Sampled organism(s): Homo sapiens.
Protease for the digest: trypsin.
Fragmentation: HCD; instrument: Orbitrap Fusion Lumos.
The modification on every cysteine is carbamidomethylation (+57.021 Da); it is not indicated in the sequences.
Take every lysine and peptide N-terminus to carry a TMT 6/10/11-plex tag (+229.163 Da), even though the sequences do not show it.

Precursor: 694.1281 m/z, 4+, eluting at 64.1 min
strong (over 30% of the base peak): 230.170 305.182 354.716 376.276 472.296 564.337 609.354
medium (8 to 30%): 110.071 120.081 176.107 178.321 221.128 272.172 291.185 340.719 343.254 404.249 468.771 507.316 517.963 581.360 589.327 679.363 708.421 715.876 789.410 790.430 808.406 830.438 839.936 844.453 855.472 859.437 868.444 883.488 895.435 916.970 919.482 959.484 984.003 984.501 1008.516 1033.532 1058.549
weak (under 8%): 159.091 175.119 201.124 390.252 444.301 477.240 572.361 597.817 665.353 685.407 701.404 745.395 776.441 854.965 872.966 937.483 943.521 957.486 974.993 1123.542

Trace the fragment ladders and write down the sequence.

Precursor at m/z 694.1281 and 4+, hence neutral mass 2772.483 Da.

y ladder (C-terminus first), start = water + proton (19.018):
y1 376.276: +357.258 = K(+229.16)
y2 507.316: +131.040 = M
y3 564.337: +57.021 = G
y4 679.363: +115.026 = D
y5 808.406: +129.043 = E
y6 895.435: +87.029 = S
y7 1008.516: +113.081 = L/I
y8 1123.542: +115.026 = D
Gap from the last y ion to MH+: 1649.95 = an unread stretch

b ladder as read from the N-terminus, with a proton (1.007) as the base:
b1 343.254: +342.247 = L/I with the terminal +229.16
b2 472.296: +129.042 = E
b3 609.354: +137.058 = H
b4 708.421: +99.067 = V

Given the precursor mass, the b ion at 708.421 and the y ion at 1123.542 break bonds that are 942.53 apart: an unread stretch

Partial sequence: LEHV(942.53 Da)DLSEDGMK. L is written for L/I.

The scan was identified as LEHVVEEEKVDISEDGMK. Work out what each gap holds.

Gap 942.53 -> VEEEK[TMT6plex]V (942.523)
The peptide's calculated mass is 2772.482 Da.

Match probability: 0.99
Peaks accounted for:
609.354: b3+
305.182: b3++
472.296: b2+
376.276: y1+
564.337: y3+
230.170: intact tag
354.716: b4++
679.363: y4+
110.071: imm(H)
883.488: b11++
895.435: y6+
984.501: y13++ isotope
708.421: b4+
984.003: y13++
1033.532: y14++
589.327: b11+++
468.771: b6++
581.360: a3+
919.482: y12++
1008.516: y7+
808.406: y5+
517.963: b9+++
507.316: y2+
404.249: b5++
343.254: b1+
855.472: y11++ isotope
776.441: b9++
745.395: int EEEK
854.965: y11++
1123.542: y8+
701.404: int EKVD
444.301: a2+
974.993: y13-H2O++
597.817: b8++
572.361: int KVD
201.124: int IS